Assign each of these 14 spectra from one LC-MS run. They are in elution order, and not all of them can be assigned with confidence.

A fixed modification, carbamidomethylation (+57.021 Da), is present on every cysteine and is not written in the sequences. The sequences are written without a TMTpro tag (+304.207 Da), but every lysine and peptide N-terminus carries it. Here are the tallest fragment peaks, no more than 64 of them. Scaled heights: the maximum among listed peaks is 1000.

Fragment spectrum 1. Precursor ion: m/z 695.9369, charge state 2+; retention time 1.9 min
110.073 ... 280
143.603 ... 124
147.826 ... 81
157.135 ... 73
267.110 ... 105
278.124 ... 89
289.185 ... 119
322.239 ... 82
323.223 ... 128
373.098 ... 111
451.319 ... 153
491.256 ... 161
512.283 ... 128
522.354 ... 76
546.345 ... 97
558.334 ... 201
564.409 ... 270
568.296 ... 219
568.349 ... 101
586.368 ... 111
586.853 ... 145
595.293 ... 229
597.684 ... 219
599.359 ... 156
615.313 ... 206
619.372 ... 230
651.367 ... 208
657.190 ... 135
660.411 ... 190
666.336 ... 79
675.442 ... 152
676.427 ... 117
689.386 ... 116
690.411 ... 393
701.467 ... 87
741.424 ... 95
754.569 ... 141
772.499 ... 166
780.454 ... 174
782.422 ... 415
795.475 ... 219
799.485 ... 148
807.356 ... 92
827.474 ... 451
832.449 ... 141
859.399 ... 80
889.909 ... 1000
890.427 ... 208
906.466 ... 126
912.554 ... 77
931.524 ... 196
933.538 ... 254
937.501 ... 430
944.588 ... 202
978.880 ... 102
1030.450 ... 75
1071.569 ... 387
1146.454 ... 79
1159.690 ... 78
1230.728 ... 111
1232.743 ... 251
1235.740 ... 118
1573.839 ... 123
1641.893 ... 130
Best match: AATAAHLK
Probability correct: 0.95
Competing matches: none in contention
Elemental formula: C50[13C]14H109N13[15N]4O16
Peak identities: 110.073 imm. H; 451.319 y1; 564.409 y2; 619.372 b4; 690.411 b5; 701.467 y3; 772.499 y4; 827.474 b6; 944.588 y6

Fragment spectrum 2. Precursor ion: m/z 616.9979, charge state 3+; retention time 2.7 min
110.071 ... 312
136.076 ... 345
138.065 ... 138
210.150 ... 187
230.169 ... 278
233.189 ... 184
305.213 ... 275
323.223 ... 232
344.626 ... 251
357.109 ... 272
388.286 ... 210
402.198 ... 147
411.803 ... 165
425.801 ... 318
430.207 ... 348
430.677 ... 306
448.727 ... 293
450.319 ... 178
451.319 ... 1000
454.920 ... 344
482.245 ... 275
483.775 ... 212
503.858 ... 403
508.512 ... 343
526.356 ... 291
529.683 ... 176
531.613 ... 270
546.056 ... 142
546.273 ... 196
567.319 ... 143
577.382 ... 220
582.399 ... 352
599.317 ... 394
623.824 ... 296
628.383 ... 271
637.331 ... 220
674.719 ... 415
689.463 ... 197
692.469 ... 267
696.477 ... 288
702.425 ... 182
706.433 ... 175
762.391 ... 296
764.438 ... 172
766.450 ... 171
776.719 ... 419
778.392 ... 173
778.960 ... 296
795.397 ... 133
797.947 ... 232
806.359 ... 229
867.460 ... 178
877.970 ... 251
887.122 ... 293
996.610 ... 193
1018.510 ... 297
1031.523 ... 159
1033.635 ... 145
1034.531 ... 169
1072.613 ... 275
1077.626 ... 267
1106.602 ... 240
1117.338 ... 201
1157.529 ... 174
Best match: NSMASM[Oxidation]SQQLK
Probability correct: 0.90
Competing matches: none in contention
Elemental formula: C64[13C]14H135N17[15N]4O25S2
Peak identities: 305.213 intact tag; 451.319 y1; 637.331 b3; 692.469 y3; 795.397 b5; 1077.626 y7-CH4SO; 1157.529 b8

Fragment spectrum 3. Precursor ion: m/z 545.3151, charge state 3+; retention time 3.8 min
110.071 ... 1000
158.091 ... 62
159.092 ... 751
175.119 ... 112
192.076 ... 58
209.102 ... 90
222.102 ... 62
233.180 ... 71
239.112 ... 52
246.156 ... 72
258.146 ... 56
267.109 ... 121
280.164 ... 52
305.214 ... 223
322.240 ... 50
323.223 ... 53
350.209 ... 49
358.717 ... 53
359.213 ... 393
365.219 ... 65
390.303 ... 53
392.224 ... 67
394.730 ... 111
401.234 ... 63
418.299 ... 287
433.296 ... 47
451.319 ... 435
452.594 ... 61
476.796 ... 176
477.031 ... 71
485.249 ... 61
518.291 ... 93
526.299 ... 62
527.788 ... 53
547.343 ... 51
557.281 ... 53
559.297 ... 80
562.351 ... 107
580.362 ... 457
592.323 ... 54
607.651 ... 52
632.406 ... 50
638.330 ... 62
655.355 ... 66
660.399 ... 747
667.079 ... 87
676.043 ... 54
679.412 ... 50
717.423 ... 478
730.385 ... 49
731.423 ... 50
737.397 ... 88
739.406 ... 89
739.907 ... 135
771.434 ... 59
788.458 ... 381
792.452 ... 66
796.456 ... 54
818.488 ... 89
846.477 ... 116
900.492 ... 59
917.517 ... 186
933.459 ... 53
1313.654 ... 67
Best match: LQNWAHEK
Probability correct: 0.99
Competing matches: none in contention
Elemental formula: C62[13C]14H118N16[15N]4O19
Peak identities: 110.071 imm. H; 159.092 imm. W; 209.102 internal AH; 239.112 internal HE-CO; 267.109 internal HE; 305.214 intact tag; 350.209 y3-H2O^2; 359.213 y3^2; 390.303 a1; 394.730 y4^2; 418.299 b1; 451.319 y1; 527.788 b6^2; 562.351 y2-H2O; 580.362 y2; 632.406 a3; 660.399 b3; 717.423 y3; 771.434 y4-NH3; 788.458 y4; 818.488 a4; 846.477 b4; 900.492 b5-NH3; 917.517 b5

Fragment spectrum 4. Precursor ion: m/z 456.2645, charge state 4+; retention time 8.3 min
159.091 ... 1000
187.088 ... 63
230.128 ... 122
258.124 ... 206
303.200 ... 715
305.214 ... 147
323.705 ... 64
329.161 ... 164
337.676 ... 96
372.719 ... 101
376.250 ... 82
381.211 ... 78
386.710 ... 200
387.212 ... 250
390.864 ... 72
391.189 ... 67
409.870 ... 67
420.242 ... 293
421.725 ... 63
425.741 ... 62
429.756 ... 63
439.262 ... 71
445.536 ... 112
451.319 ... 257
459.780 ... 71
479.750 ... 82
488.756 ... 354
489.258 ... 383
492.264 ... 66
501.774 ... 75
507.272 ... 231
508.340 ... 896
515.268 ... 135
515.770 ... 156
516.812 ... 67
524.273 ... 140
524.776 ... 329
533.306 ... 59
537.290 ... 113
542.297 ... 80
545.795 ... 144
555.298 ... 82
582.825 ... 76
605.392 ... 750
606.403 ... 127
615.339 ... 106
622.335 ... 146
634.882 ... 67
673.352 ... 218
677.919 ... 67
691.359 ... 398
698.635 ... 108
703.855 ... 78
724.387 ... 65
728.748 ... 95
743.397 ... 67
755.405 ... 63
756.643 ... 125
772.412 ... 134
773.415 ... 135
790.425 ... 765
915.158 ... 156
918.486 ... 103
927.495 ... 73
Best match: DSPSVWAAVPGK
Probability correct: 0.99
Competing matches: none in contention
Elemental formula: C71[13C]14H134N16[15N]4O23
Peak identities: 159.091 imm. W; 230.128 internal WA-CO; 258.124 internal WA; 303.200 y3^2; 305.214 intact tag; 329.161 internal WAA; 420.242 b1; 451.319 y1; 489.258 b2-H2O; 507.272 b2; 508.340 y2; 516.812 y7^2; 605.392 y3; 673.352 b4-H2O; 691.359 b4; 772.412 b5-H2O; 773.415 b5-H2O M+1; 790.425 b5

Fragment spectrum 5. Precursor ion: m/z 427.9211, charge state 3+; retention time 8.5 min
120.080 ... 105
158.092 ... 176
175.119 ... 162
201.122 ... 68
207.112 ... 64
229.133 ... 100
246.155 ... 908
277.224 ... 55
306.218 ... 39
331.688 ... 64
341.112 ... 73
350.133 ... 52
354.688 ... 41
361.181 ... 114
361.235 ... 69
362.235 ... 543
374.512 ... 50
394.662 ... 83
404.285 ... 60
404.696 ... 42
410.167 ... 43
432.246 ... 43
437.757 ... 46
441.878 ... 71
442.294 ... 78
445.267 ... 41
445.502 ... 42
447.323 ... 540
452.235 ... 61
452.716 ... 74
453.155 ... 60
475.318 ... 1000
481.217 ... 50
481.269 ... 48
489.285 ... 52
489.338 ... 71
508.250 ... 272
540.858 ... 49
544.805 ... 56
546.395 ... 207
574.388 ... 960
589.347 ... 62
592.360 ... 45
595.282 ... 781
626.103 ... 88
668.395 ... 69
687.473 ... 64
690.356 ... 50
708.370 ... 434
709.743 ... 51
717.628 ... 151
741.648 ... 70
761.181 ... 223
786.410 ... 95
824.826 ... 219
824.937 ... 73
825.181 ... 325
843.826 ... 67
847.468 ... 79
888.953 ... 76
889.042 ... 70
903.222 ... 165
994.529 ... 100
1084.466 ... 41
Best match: GIVISFDAR
Probability correct: 0.99
Competing matches: none in contention
Elemental formula: C52[13C]7H97N13[15N]2O16
Peak identities: 120.080 imm. F; 158.092 y1-NH3; 175.119 y1; 201.122 internal IS; 229.133 y2-NH3; 246.155 y2; 350.133 internal SFD; 354.688 y6^2; 361.181 y3; 362.235 b1; 447.323 a2; 475.318 b2; 508.250 y4; 546.395 a3; 574.388 b3; 595.282 y5; 687.473 b4; 690.356 y6-H2O; 708.370 y6

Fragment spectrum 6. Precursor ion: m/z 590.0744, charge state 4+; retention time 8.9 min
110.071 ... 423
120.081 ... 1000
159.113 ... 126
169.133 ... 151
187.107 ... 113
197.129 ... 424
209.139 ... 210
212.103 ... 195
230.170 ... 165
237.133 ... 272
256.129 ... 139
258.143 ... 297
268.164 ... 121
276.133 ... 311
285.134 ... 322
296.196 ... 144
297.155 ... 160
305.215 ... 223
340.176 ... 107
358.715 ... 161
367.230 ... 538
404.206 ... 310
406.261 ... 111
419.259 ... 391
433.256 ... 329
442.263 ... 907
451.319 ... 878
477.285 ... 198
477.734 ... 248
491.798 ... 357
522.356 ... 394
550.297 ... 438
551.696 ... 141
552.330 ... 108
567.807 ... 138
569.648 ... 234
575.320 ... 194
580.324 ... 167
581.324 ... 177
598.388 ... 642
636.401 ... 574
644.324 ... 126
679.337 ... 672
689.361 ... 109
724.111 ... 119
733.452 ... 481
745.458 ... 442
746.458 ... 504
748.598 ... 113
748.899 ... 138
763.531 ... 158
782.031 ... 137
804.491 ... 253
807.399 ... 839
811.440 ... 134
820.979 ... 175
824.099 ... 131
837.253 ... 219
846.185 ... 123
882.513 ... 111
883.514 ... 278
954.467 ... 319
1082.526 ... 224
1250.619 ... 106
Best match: NMEQFQVSVSVAPNAK
Probability correct: 0.99
Competing matches: none in contention
Elemental formula: C91[13C]14H171N23[15N]4O31S
Peak identities: 120.081 imm. F; 159.113 internal VS-CO; 187.107 internal VS; 212.103 internal PN; 258.143 internal SVA; 268.164 internal VAP; 276.133 internal QF; 305.215 intact tag; 358.715 y4-NH3^2; 367.230 y4^2; 419.259 b1; 451.319 y1; 522.356 y2; 550.297 b2; 636.401 y3; 679.337 b3; 733.452 y4; 804.491 y5; 807.399 b4; 954.467 b5; 1082.526 b6; 1250.619 b8-H2O

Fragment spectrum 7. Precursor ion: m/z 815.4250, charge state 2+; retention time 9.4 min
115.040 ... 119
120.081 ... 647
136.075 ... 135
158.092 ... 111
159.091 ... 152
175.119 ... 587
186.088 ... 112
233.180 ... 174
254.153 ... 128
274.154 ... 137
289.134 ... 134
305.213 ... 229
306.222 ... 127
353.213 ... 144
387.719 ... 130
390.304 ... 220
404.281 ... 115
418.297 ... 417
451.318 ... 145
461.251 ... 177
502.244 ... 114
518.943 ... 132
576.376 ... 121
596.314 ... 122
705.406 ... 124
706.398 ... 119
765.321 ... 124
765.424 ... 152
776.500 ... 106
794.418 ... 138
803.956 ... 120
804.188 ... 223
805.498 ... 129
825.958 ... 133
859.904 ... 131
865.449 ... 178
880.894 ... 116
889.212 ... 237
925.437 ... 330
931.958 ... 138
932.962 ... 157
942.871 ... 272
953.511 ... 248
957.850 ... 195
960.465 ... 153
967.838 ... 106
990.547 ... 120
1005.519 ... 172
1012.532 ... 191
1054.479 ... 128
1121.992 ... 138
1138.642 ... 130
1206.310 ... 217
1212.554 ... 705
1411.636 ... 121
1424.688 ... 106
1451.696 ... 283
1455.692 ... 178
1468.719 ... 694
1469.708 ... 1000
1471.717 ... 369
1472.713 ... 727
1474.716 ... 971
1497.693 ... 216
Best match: LGTECFLAQMR
Probability correct: 0.99
Competing matches: none in contention
Elemental formula: C64[13C]7H117N17[15N]2O20S2
Peak identities: 120.081 imm. F; 158.092 y1-NH3; 175.119 y1; 289.134 y2-NH3; 305.213 intact tag; 390.304 a1; 418.297 b1; 576.376 b3; 705.406 b4; 865.449 b5; 925.437 y7; 1054.479 y8; 1212.554 y10

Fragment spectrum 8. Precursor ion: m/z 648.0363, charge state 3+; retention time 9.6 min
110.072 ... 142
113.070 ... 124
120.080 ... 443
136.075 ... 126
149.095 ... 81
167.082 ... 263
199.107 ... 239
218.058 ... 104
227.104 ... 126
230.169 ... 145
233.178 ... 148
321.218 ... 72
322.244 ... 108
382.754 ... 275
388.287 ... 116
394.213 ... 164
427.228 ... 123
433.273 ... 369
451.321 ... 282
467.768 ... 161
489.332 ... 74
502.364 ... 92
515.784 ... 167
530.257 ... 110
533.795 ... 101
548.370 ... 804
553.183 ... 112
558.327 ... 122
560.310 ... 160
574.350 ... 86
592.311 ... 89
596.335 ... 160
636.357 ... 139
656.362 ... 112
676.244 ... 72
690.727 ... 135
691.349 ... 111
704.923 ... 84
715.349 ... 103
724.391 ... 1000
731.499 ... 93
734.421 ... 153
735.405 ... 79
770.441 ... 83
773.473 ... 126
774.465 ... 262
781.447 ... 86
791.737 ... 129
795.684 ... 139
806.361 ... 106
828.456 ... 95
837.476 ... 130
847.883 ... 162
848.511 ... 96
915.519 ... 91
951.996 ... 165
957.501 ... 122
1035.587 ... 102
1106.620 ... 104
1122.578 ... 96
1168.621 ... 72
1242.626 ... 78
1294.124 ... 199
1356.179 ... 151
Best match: QYQLPSFPEPK
Probability correct: 0.99
Competing matches: none in contention
Elemental formula: C79[13C]14H142N16[15N]4O24
Peak identities: 120.080 imm. F; 136.075 imm. Y; 433.273 b1; 451.321 y1; 548.370 y2; 596.335 b2; 724.391 b3; 774.465 y4; 837.476 b4; 1168.621 b7

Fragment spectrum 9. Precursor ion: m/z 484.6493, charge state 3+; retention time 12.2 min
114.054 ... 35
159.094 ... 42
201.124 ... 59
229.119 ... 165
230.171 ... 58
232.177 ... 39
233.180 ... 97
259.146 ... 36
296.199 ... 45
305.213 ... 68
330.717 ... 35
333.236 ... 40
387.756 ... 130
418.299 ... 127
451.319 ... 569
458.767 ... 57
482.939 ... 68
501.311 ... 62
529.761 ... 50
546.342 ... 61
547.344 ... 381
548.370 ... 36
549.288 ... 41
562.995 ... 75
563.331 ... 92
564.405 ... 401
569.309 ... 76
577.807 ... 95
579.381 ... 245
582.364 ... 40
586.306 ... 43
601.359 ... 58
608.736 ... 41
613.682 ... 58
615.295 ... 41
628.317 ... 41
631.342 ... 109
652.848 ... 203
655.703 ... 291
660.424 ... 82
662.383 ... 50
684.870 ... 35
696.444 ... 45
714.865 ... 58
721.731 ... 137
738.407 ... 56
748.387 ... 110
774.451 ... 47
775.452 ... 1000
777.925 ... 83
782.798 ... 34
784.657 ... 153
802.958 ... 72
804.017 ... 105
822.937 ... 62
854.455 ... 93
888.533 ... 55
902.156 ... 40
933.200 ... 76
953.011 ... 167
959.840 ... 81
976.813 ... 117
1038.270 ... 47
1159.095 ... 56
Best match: LEIDLLK
Probability correct: 0.98
Competing matches: none in contention
Elemental formula: C55[13C]14H120N10[15N]4O18
Peak identities: 305.213 intact tag; 387.756 y4-H2O^2; 418.299 b1; 451.319 y1; 547.344 b2; 564.405 y2; 660.424 b3; 775.452 b4; 888.533 b5

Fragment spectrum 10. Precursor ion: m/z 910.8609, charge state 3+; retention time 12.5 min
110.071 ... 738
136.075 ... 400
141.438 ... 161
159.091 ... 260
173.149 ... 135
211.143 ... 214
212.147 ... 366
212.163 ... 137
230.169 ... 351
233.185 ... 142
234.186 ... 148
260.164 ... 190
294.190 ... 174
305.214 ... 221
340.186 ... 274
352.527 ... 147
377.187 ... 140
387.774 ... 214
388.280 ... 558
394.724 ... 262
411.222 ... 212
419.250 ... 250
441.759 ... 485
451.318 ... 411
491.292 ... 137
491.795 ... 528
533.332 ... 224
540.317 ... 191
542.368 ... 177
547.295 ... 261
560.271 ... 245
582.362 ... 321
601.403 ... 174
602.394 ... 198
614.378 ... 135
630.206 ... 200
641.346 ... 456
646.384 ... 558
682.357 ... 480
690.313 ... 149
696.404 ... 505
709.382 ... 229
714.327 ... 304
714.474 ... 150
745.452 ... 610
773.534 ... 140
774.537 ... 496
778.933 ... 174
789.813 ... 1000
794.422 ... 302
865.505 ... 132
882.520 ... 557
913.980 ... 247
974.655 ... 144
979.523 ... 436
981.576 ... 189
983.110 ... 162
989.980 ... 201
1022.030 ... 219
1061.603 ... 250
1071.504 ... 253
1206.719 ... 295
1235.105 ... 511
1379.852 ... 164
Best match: NQVVHVPLEAYDSSLPLIK
Probability correct: 0.99
Competing matches: none in contention
Elemental formula: C113[13C]14H206N26[15N]4O35
Peak identities: 110.071 imm. H; 136.075 imm. Y; 305.214 intact tag; 340.186 internal PLE; 387.774 y4^2; 411.222 internal PLEA; 441.759 b5^2; 451.318 y1; 491.292 b6^2; 646.384 b3; 696.404 b10^2; 745.452 b4; 774.537 y4; 882.520 b5; 974.655 y6; 981.576 b6; 1061.603 b7-NH3

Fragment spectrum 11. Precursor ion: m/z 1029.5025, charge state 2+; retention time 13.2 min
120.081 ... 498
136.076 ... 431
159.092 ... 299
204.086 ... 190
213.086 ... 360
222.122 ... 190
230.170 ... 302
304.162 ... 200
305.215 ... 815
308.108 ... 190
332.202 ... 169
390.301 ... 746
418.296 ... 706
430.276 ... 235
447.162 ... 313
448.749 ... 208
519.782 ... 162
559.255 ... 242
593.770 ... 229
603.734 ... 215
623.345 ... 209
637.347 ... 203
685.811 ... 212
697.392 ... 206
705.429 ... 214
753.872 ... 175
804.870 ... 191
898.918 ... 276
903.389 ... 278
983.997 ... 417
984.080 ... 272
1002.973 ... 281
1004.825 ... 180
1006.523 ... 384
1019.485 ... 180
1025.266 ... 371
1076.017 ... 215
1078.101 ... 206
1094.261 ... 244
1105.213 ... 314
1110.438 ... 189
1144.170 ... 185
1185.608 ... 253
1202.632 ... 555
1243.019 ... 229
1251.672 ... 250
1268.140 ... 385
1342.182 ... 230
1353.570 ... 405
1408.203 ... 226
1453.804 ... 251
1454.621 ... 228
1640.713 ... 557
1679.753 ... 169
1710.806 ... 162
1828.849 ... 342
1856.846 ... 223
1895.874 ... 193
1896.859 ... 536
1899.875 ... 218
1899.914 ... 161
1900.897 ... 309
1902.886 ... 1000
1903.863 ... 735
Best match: IWTSYTEYVFCRE
Probability correct: 0.90
Competing matches: none in contention
Elemental formula: C89[13C]7H137N19[15N]2O27S
Peak identities: 120.081 imm. F; 136.076 imm. Y; 159.092 imm. W; 304.162 y2; 305.215 intact tag; 390.301 a1; 418.296 b1; 447.162 y3-NH3; 705.429 b3; 1185.608 b7; 1353.570 y10; 1454.621 y11; 1640.713 y12

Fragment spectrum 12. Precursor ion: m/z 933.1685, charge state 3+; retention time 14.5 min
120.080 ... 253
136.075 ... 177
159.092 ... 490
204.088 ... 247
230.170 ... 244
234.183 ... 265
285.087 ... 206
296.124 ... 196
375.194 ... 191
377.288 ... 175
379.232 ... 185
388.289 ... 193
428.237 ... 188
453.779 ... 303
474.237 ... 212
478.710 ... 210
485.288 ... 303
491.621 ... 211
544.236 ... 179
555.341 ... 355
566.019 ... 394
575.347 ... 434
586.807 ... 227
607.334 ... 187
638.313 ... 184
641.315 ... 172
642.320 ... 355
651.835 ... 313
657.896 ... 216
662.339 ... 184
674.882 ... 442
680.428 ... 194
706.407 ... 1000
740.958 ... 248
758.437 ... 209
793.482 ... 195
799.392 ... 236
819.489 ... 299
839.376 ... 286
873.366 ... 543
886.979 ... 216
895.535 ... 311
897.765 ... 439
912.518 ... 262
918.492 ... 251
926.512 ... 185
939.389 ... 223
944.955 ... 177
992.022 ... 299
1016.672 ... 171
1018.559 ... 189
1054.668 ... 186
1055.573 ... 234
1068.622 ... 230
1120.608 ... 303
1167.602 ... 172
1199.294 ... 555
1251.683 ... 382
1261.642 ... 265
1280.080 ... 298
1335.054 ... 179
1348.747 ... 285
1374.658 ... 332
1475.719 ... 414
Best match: TSGGVLWDLESPPVCLTVGPGPVR
Probability correct: 0.90
Competing matches: none in contention
Elemental formula: C119[13C]7H202N30[15N]2O37S
Peak identities: 159.092 imm. W; 474.237 internal VCLT; 607.334 b4; 674.882 y13^2; 706.407 b5; 819.489 b6; 895.535 y9; 1055.573 y10; 1120.608 b8; 1251.683 y12; 1348.747 y13

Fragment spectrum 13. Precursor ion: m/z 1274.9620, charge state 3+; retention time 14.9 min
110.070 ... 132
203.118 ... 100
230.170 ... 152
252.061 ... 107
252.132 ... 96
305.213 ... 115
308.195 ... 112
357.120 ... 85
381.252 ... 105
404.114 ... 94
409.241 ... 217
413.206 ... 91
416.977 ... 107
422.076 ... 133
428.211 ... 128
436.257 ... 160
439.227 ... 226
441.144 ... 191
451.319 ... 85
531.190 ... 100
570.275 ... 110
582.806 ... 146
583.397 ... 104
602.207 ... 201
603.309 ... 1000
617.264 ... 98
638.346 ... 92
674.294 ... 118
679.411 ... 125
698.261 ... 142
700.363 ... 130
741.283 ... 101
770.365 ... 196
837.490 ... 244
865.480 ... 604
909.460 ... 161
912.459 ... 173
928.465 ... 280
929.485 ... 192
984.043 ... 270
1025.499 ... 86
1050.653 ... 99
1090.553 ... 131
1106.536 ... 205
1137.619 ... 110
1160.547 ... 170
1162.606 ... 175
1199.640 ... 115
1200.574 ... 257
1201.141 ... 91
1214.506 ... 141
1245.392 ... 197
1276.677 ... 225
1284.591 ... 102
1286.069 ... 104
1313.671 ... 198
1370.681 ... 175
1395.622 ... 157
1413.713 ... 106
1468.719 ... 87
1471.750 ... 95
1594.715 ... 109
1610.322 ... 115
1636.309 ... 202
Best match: LSCSLPGSCEAGPPLTFSWTGNALSPLDPETTR
Probability correct: 0.60
Competing matches: something unlisted (confidence 0.40)
Peak identities: 252.132 internal GPP; 305.213 intact tag; 308.195 internal PPL; 413.206 internal SPLD; 531.190 internal PGSCE; 603.309 y5; 865.480 b5; 928.465 y8; 1199.640 y11; 1313.671 y12; 1370.681 y13; 1471.750 y14

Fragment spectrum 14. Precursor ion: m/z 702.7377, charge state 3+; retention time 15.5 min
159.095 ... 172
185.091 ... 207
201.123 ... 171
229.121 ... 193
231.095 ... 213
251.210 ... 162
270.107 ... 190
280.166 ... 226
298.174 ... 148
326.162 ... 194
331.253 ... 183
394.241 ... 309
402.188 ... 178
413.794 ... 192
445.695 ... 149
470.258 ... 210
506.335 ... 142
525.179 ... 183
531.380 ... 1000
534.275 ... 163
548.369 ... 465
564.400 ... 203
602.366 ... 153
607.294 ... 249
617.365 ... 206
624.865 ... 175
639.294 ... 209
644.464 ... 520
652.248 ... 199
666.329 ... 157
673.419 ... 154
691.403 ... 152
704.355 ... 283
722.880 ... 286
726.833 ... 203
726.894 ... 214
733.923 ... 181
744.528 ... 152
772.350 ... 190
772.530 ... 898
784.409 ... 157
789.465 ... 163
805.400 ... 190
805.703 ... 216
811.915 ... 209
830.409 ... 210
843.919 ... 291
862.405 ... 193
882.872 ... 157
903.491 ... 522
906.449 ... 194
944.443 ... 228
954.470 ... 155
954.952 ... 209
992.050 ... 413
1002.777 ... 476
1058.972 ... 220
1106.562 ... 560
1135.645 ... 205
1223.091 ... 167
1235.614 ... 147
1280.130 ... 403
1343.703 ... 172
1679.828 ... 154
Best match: LLLQVESLTTELSAER
Probability correct: 0.99
Competing matches: none in contention
Elemental formula: C86[13C]7H161N21[15N]2O31
Peak identities: 470.258 internal LQVE; 531.380 b2; 644.464 b3; 704.355 y6; 805.400 y7; 906.449 y8; 1106.562 y10; 1235.614 y11

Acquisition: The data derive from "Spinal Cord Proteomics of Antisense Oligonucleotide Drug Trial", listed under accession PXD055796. The sample analysed here came from Homo sapiens. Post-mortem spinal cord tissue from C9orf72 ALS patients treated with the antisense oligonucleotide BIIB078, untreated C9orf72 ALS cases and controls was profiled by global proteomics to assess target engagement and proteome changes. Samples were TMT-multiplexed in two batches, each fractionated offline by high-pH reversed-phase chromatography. The sample: run type: fraction series; material: spinal cord tissue; extract: high-pH reversed-phase peptide fraction; fraction: 05. The protease here was trypsin. The peptide ions were fragmented by HCD; the mass spectrometer was Orbitrap Astral.